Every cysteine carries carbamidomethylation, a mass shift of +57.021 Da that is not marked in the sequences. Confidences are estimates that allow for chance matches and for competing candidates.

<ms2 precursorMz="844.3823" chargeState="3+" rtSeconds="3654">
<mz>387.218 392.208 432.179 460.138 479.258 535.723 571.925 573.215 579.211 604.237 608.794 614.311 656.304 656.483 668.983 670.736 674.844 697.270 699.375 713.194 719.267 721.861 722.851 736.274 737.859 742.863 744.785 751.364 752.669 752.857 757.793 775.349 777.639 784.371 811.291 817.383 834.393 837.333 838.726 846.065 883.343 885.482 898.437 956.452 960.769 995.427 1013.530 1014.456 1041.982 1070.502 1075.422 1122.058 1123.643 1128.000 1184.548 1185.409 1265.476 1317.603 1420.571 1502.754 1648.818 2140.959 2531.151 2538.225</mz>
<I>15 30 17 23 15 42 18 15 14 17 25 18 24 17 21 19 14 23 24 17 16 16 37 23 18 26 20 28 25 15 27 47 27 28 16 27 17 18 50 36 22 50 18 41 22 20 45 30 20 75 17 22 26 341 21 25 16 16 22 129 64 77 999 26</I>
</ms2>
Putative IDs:
1) YLDGGDDFFGPNYGGASVHTNVTK (90%)
Modifications: none | Elemental formula: C113H159N29O38 | Precursor mass error: -5.9 ppm | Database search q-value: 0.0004 | Measured neutral mass: 2530.125 Da | Order not fixed by the main ion series: G5-D7, P11-G14, G15-A16, S17-V18, H19-K24
Fragment ions: 2531.151 -> prec | 1128.000 -> y22^2 | 1070.502 -> y21^2 | 1648.818 -> y16 | 838.726 -> prec-17^3 | 885.482 -> y8 | 1013.530 -> y10 | 722.851 -> y14^2 | 751.364 -> y15^2 | 742.863 -> y15-17^2 | 608.794 -> y12-17^2 | 699.375 -> y6 | 736.274 -> b7 | 883.343 -> b8 | 1184.548 -> y23^2 | 1041.982 -> y20^2 | 898.437 -> y17^2

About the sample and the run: The digesting enzyme was trypsin. Acquisition was done on timsTOF Pro.